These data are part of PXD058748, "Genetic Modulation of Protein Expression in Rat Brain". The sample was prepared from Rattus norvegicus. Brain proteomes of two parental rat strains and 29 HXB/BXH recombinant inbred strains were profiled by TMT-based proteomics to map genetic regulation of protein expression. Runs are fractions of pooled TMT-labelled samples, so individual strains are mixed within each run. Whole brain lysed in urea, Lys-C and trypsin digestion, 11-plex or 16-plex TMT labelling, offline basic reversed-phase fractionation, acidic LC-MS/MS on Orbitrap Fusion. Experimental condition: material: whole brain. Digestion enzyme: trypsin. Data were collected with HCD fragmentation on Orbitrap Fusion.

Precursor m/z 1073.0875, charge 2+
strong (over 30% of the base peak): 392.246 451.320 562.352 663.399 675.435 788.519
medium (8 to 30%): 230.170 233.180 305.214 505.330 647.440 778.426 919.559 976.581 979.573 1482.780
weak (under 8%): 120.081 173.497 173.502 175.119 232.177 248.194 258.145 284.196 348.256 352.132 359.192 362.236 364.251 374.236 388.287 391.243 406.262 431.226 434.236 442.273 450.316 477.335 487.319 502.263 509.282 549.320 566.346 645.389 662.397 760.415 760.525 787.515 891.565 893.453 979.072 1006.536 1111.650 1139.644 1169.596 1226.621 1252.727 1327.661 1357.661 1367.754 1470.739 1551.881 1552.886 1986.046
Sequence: [TMTpro]-SLGIIMGYIDDPDK[TMTpro]
Probability correct: 0.99
Could also be: none
Calculated monoisotopic mass: 2144.1684 Da
Matched intensity: 81%
Bonds covered: 13 of 13
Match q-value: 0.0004
From protein: RAB11-binding protein RELCH (Relch, A0A8I5ZRA1)
Protein positions: 673-686
Precursor neutral mass: 2144.160 Da
Residues the ladder does not order: none
Peaks accounted for:
ion	m/z
int(LGI)	284.196
whole tag	305.214
int(MGY)	352.132
a1	364.251
b1	392.246
y1	451.320
a2	477.335
b2-H2O	487.319
b2	505.330
y2-NH3	549.320
b3	562.352
y2	566.346
y3-H2O	645.389
a4	647.440
y3	663.399
b4	675.435
y4-H2O	760.415
a5	760.525
y4	778.426
b5	788.519
a6	891.565
y5	893.453
b6	919.559
b7	976.581
y6	1006.536
a8	1111.650
b8	1139.644
y7	1169.596
y8	1226.621
b9	1252.727
y9	1357.661
b10	1367.754
y10	1470.739
b11	1482.780